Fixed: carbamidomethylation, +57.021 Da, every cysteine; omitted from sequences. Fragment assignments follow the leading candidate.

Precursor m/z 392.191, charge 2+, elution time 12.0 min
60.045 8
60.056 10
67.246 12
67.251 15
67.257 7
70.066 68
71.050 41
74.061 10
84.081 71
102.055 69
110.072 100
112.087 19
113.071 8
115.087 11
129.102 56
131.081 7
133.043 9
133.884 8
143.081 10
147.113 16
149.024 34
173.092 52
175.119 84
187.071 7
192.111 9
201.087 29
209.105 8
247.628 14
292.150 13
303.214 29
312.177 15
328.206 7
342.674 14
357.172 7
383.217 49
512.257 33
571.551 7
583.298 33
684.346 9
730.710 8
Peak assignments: 102.055 is a1+, 110.072 is immonium H, 112.087 is immonium R-NH3, 115.087 is internal AA-CO, 143.081 is internal AA, 173.092 is a2+, 175.119 is y1+, 201.087 is b2+, 209.105 is internal AH, 247.628 is y4-H2O++, 292.150 is y5++, 312.177 is y2+, 383.217 is y3+, 512.257 is y4+, 583.298 is y5+
Best hit: EAAEAHR (0.98)
Modifications: none
Explained intensity: 53%
Bonds covered: 5 of 6
Source protein: Methionine aminopeptidase 2 (METAP2, A0A8C0N942)
Position in protein: 170-176
Organism: Canis lupus
Observed mass: 782.367 Da
Order taken from the database: E1-A2

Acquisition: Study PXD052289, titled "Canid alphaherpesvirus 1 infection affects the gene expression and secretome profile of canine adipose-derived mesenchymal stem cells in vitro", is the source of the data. The analysed material came from Canis lupus familiaris. Conditioned DMEM low glucose collected 48 h after infection (MOI 0.5) or mock; DTT/iodoacetamide, TCA/deoxycholate precipitation, trypsin digestion; EASY-nLC 1200 2 h gradient, Q Exactive Plus DDA top12; spectral counting. Recorded for this sample: material: secretome (conditioned medium) of adipose-derived mesenchymal stem cells; medium: DMEM low glucose. The proteins had been digested by trypsin. MS used: Q Exactive Plus.